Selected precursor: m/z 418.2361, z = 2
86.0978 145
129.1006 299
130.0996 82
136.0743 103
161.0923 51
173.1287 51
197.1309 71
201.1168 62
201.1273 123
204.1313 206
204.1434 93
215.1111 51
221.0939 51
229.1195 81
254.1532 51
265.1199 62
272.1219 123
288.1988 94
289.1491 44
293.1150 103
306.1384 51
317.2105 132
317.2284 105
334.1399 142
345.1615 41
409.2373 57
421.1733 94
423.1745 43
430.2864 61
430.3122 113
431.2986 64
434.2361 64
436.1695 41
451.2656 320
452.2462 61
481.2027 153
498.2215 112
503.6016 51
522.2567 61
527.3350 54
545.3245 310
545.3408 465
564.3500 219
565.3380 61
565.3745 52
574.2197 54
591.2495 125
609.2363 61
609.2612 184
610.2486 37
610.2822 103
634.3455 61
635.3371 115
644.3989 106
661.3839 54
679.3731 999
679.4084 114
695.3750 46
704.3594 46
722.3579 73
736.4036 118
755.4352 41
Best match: GVDLYLR (0.90)
Mods: none | Molecular formula: C38H62N10O11 | Theoretical neutral mass: 834.4600 Da | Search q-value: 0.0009 | Protein match: Exportin-T (XPOT, O43592) | Protein positions: 138-144 | Organism: Homo sapiens | Measured neutral mass: 834.458 Da | Residues the ladder does not order: G1-V2, L6-R7
Fragment assignments: 288.1988 [y2 +LR]; 451.2656 [y3 +Y]; 564.3500 [y4 +L]; 679.3731 [y5 +D]; 272.1219 [b3 +GVD]; 434.2361 [y3-NH3]; 129.1006 [a2]; 409.2373 [precursor-H2O²⁺]; 86.0978 [L/I immonium]; 136.0743 [Y immonium]

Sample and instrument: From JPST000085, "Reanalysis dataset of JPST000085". The material is from Homo sapiens. Experimental condition: strain: 585A1 induced pluripotent stem cell line; material: cells. Protein cleavage by trypsin. Spectra were acquired on TripleTOF 5600.